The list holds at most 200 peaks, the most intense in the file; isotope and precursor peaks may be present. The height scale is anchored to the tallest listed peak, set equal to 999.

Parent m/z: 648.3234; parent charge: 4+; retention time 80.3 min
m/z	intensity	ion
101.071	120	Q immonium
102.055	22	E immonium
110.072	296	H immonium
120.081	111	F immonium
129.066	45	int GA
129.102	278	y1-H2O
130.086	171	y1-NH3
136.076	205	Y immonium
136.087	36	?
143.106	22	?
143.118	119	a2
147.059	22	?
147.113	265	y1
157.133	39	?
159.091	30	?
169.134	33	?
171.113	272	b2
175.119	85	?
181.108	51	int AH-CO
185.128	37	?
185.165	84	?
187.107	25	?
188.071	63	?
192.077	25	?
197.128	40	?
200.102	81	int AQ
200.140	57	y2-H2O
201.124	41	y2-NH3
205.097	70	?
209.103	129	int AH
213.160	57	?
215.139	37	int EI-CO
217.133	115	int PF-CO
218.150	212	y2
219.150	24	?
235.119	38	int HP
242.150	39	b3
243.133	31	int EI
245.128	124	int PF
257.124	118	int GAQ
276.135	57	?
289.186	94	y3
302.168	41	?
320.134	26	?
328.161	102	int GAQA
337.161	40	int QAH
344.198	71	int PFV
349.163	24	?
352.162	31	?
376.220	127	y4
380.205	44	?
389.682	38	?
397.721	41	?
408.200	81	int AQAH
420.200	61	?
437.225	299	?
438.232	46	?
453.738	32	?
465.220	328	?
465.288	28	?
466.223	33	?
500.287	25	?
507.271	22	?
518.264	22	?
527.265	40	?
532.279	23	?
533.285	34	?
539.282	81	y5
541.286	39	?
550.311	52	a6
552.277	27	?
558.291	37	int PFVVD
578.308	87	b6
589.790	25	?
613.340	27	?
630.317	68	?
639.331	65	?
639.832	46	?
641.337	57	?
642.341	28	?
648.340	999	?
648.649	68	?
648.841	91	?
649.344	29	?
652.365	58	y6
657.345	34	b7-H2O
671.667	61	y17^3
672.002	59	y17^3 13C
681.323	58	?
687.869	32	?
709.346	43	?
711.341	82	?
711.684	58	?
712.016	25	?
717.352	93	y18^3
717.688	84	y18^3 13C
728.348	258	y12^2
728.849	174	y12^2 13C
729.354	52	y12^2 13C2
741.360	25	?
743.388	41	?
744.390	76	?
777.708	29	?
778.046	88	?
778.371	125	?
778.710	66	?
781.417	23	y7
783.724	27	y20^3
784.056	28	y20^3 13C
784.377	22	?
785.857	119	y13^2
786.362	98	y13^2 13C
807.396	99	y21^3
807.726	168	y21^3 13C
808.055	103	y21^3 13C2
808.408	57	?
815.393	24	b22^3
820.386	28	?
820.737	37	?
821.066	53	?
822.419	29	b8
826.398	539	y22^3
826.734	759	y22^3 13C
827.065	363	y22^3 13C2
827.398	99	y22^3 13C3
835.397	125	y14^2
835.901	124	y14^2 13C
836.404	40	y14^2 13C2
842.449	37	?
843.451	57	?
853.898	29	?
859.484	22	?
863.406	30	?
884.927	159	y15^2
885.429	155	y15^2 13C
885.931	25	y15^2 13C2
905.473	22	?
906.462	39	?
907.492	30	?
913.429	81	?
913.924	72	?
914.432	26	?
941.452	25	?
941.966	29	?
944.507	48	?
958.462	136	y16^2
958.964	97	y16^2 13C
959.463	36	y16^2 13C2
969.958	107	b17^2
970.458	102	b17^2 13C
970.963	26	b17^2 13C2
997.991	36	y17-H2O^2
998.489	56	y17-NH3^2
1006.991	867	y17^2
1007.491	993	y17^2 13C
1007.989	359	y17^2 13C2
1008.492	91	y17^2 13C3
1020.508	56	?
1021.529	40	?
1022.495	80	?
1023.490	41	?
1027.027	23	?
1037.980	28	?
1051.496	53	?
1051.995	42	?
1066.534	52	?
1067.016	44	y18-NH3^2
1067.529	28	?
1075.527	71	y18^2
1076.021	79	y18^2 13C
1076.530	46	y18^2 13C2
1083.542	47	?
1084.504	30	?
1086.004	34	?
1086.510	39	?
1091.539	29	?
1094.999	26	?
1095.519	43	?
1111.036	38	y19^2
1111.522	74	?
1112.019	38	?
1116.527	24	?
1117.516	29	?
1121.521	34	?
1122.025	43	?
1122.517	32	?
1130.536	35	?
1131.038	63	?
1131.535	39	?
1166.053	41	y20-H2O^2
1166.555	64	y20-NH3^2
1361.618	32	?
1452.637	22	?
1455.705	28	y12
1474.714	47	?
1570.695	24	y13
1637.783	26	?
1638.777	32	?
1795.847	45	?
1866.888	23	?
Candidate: LGAQAHPFVVDC(pam)SQREEIYSAAK (fair, 70%)
Precursor neutral mass: 2589.264 Da

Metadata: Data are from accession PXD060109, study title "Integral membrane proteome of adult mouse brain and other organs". Species: Mus musculus. Experimental condition: genotype: wild type; material: intestine; extract: integral membrane fraction (carbonate-extracted); time: adult. Digest: trypsin.